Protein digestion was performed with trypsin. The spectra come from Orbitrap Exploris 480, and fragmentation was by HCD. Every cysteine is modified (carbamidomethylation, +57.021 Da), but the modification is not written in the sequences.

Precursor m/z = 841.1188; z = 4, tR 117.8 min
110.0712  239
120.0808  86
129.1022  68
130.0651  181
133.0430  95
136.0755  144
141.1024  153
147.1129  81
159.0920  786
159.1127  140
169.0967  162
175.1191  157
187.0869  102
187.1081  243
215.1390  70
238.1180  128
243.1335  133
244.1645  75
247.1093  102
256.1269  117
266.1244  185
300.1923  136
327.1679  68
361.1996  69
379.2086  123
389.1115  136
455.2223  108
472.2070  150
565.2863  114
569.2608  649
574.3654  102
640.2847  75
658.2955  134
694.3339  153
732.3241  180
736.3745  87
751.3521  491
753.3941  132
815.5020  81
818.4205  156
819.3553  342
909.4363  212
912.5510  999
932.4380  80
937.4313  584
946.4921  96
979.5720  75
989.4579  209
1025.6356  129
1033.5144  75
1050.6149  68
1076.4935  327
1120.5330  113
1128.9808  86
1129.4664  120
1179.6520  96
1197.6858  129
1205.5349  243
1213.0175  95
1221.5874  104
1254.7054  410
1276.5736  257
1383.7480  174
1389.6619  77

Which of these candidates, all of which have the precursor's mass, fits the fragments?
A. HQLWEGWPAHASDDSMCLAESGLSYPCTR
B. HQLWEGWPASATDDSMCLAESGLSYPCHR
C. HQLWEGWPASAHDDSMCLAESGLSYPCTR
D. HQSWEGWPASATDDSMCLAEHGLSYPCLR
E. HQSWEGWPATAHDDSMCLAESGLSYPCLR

B

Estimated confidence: almost certain
Matched peaks: immonium H 110.0712, immonium C(cam) 133.0430, immonium Y 136.0755, internal PA-CO 141.1024, immonium W 159.0920, internal PA 169.0967, y(1) 175.1191, internal PAS-H2O 238.1180, internal PAS 256.1269, b(2) 266.1244, internal PASA 327.1679, b(3)-H2O 361.1996, b(3) 379.2086, y(3) 472.2070, b(4) 565.2863, y(4) 569.2608, b(5) 694.3339, y(5) 732.3241, b(6) 751.3521, y(6) 819.3553, a(7) 909.4363, y(7) 932.4380, b(7) 937.4313, y(8) 989.4579, y(9) 1076.4935, y(10) 1205.5349, y(22)++ 1213.0175, y(11) 1276.5736, y(12) 1389.6619
Likely interfering peptide: SVLEGGDIPLQGLSGLK [z=2] - y(1) 147.1129, b(2) 187.1081, b(3) 300.1923, y(8) 815.5020, y(9) 912.5510, y(10) 1025.6356, y(12) 1197.6858, y(13) 1254.7054, y(14) 1383.7480